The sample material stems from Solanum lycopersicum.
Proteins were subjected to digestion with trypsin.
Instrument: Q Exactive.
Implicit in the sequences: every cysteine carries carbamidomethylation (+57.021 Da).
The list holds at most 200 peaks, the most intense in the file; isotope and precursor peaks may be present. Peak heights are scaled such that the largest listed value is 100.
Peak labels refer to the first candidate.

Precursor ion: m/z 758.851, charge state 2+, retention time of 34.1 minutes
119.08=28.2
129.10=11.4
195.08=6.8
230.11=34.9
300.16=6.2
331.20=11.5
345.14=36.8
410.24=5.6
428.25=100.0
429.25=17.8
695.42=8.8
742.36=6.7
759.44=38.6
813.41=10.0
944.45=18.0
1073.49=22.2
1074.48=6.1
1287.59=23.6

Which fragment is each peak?
ion	m/z
y1-H2O+	129.10
b2+	230.11
y3+	331.20
b3+	345.14
y4-H2O+	410.24
y4+	428.25
y4+ M+1	429.25
y7+	742.36
y8+	813.41
y9+	944.45
y10+	1073.49
y12+	1287.59

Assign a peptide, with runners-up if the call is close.
TQDVEMADQAPPSK
Match confidence: confident

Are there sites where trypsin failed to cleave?
Count: 0.